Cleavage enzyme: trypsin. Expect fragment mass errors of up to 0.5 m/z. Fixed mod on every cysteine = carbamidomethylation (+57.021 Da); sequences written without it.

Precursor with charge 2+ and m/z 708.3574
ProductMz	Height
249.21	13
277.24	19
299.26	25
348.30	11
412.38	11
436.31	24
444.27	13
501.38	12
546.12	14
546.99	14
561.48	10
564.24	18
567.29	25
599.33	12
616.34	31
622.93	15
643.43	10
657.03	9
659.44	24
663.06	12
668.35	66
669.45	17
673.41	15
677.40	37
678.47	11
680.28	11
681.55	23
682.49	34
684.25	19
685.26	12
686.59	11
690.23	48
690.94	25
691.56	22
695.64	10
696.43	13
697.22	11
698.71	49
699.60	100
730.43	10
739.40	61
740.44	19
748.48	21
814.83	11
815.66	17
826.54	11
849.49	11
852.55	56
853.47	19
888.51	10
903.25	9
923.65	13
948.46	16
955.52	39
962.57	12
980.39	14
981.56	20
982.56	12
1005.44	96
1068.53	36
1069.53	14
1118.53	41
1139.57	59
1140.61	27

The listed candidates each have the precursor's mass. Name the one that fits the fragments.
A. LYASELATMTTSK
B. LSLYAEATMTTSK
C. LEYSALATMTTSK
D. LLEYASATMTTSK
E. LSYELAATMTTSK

Option A. Match counts for b and y ions: 15 for A, 8 for B, 11 for C, 9 for D and 9 for E.

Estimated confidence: secure
Assignments: 249.21 [a2], 277.24 [b2], 348.30 [b3], 436.31 [y4], 564.24 [b5], 567.29 [y5], 659.44 [b6-H2O], 668.35 [y6], 669.45 [y6 M+1], 677.40 [b6], 678.47 [b6 M+1], 699.60 [precursor-H2O++], 730.43 [b7-H2O], 739.40 [y7], 740.44 [y7 M+1], 748.48 [b7], 849.49 [b8], 852.55 [y8], 853.47 [y8 M+1], 962.57 [b9-H2O], 980.39 [b9], 981.56 [y9], 982.56 [y9 M+1], 1068.53 [y10], 1069.53 [y10 M+1], 1139.57 [y11], 1140.61 [y11 M+1]